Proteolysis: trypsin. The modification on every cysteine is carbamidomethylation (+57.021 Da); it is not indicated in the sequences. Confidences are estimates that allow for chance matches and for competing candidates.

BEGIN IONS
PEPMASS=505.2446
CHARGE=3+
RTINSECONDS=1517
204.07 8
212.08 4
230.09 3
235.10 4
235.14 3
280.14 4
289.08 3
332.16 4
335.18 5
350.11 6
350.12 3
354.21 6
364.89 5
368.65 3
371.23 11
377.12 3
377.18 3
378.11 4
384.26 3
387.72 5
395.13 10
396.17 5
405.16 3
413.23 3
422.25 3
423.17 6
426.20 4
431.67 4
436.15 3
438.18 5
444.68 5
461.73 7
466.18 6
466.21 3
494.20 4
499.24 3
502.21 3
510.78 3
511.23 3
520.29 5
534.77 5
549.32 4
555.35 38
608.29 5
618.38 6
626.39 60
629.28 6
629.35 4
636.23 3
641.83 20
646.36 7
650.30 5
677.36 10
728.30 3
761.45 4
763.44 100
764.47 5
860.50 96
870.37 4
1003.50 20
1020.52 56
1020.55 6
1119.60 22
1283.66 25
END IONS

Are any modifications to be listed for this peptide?
No, nothing to report.

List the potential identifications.
CAYVCPHAAIRPV, probability 99%

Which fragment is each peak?
280.14	internal HAA
354.21	y3-NH3
371.23	y3
377.12	b3-H2O
395.13	b3
422.25	y8-NH3^2
423.17	internal YVC
444.68	b7^2
466.18	internal CPHA
466.21	a4
494.20	b4
499.24	precursor-H2O^3
555.35	y5
626.39	y6
636.23	b5-H2O
641.83	y11^2
650.30	b11^2
677.36	y12^2
763.44	y7
860.50	y8
1003.50	y9-NH3
1020.55	y9
1119.60	y10

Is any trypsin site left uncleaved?
None.